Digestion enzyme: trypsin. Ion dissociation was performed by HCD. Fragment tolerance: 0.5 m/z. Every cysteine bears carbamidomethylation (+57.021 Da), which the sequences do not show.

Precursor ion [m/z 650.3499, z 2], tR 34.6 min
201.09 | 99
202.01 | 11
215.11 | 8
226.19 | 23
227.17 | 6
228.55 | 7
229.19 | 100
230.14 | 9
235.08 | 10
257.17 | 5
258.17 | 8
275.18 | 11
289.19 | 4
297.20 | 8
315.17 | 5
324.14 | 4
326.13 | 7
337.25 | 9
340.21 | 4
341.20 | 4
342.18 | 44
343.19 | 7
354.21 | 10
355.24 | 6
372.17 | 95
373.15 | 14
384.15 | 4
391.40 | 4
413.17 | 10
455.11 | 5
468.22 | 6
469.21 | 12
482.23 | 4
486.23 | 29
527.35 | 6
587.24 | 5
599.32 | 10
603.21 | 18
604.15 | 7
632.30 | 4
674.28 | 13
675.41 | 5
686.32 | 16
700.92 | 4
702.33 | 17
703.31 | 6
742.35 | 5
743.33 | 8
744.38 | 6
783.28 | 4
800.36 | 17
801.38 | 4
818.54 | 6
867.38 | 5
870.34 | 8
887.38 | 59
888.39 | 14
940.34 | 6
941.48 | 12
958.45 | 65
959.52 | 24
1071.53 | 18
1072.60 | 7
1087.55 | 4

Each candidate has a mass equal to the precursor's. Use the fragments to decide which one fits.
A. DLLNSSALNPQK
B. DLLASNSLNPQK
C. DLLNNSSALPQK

Option B. Per candidate, the matched b and y ions number 9 for A, 13 for B and 7 for C.

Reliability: secure
Fragment matches: [(201.09, "a(2)"), (229.19, "b(2)"), (257.17, "y(2)-H2O"), (258.17, "y(2)-NH3"), (275.18, "y(2)"), (324.14, "b(3)-H2O"), (342.18, "b(3)"), (354.21, "y(3)-H2O"), (372.17, "y(3)"), (373.15, "y(3) M+1"), (413.17, "b(4)"), (468.22, "y(4)-H2O"), (469.21, "y(4)-NH3"), (482.23, "b(5)-H2O"), (486.23, "y(4)"), (599.32, "y(5)"), (686.32, "y(6)"), (783.28, "y(7)-NH3"), (800.36, "y(7)"), (801.38, "y(7) M+1"), (870.34, "y(8)-NH3"), (887.38, "y(8)"), (888.39, "y(8) M+1"), (941.48, "y(9)-NH3"), (958.45, "y(9)"), (959.52, "y(9) M+1"), (1071.53, "y(10)"), (1072.60, "y(10) M+1")]